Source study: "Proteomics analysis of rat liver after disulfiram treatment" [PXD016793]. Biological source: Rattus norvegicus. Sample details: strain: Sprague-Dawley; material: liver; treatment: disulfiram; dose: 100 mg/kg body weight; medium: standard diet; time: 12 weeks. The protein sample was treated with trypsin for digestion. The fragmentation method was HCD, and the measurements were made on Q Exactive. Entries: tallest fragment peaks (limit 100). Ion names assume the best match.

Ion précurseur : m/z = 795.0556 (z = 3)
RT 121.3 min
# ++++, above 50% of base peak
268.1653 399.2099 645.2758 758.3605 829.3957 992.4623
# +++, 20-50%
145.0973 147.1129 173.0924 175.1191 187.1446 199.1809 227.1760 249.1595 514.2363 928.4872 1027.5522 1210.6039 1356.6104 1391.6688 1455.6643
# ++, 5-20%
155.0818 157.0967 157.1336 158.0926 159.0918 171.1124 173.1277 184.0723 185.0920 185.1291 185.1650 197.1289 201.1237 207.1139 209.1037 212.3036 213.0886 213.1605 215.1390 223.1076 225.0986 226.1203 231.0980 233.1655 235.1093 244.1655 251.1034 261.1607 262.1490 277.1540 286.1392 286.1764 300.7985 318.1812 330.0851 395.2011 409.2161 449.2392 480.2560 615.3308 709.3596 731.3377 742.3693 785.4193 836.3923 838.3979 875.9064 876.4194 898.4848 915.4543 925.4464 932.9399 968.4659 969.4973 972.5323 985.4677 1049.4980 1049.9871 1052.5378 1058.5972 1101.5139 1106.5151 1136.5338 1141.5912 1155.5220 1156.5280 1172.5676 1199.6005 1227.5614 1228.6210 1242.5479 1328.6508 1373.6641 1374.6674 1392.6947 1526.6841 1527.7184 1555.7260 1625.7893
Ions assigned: 175.12: y1; 262.15: y2; 399.21: y3; 514.24: y4; 645.28: y5; 758.36: y6; 829.40: y7; 992.46: y8; 1155.52: y9; 1242.55: y10; 1356.61: y11; 1455.66: y12; 1526.68: y13; 875.91: y15++; 1049.50: y18++; 173.09: b2; 286.18: b3; 449.24: b4; 928.49: b9; 1027.55: b10; 1141.59: b11; 1228.62: b12; 1391.67: b13; 1625.79: b15; 158.09: y1-NH3; 155.08: b2-H2O; 268.17: b3-H2O; 1210.60: b12-H2O; 1373.66: b13-H2O; 1374.67: b13-NH3; 145.10: a2; 157.13: int AL-CO; 171.11: int AV; 173.13: int LS-CO; 185.13: int AL; 187.14: int TL-CO; 197.13: int TL-H2O; 201.12: int LS; 207.11: int YA-CO; 209.10: int HA; 215.14: int TL; 223.11: int SY-CO; 225.10: int SH; 235.11: int YA; 249.16: int LY-CO; 251.10: int SY; 277.15: int LY; 395.20: int SHAV; 409.22: int ALSH; 1156.53: y9 isotope
First choice: ATLYALSHAVNSYYAIMDHSR
Confidence: firm, 99%
Alternative assignments: -
Mods: none; Formula: C106H159N29O32S; Theoretical neutral mass: 2382.1427 Da; Cleavages seen: 17 of 20; From protein: Apolipoprotein B-100 (Apob, Q7TMA5); Organism: Rattus norvegicus; Neutral mass: 2382.145 Da